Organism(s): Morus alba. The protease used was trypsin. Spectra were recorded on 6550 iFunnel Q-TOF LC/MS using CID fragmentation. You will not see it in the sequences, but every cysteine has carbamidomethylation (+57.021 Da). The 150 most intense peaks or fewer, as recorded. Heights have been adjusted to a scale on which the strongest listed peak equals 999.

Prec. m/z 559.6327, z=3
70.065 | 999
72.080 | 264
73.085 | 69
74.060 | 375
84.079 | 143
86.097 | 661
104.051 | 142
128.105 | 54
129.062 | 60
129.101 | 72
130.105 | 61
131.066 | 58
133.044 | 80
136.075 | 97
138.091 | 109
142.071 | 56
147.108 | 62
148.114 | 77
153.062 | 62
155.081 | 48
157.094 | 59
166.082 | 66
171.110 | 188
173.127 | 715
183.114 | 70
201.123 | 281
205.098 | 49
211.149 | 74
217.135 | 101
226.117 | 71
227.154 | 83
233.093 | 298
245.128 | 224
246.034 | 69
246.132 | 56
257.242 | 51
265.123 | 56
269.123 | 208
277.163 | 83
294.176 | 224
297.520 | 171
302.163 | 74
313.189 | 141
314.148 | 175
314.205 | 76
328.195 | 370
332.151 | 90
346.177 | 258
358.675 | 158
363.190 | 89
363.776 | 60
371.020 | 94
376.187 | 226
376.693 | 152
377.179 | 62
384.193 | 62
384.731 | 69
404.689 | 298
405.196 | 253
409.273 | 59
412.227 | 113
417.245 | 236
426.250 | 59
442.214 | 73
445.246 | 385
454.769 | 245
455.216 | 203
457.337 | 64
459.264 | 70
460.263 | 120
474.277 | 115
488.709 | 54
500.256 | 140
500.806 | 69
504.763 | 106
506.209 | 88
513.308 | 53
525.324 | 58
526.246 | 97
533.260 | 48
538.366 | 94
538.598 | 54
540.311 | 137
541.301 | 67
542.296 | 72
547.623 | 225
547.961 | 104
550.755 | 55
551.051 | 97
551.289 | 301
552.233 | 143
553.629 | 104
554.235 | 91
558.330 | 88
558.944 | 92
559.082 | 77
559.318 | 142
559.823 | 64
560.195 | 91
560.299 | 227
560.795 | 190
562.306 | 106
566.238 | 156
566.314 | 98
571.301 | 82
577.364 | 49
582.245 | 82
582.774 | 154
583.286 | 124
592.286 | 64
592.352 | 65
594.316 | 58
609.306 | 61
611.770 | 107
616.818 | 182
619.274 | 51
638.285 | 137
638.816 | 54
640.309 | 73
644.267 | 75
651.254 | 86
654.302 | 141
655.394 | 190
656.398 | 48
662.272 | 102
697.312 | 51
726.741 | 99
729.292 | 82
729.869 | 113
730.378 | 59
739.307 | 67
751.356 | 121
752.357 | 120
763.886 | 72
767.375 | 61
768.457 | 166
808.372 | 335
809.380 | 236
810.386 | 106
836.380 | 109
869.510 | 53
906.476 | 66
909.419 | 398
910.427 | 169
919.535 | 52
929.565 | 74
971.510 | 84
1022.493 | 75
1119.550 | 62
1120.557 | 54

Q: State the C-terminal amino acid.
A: K (lysine).

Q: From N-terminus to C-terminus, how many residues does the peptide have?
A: 15 residues.

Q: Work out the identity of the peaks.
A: immonium P 70.065; a2 173.127; immonium L/I 86.097; y8 909.419; b4 445.246; y1²⁺ 74.060; y7 808.372; y10-H2O²⁺ 551.289; int. TM 233.093; y7²⁺ 404.689; b2 201.123; immonium V 72.080; int. TMI 346.177; y7 isotope 809.380; y6²⁺ 376.187; int. MI 245.128; y8²⁺ 455.216; b6 655.394; y11²⁺ 616.818; b3-H2O 314.148; y8 isotope 910.427; b7 768.457; immonium K-NH3 84.079; immonium M 104.051; y5 654.302; b5-H2O 540.311; y6 751.356; y13-H2O²⁺ 729.869; y7 2nd isotope 810.386; precursor-H2O³⁺ 553.629; int. MI-CO 217.135; immonium Y 136.075; y4 526.246; y3 363.190; y9 1022.493; y1-H2O 129.101; int. PQ 226.117; int. TMIL 459.264; b2-H2O 183.114; y10 1119.550; int. PLTGPQ 594.316; int. MI isotope 246.132; y10 isotope 1120.557; b8 869.510; int. TM-CO 205.098; b6 isotope 656.398; int. GP 155.081

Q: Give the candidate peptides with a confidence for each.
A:
1. VTMILPLTGPQYSEK, probability 0.90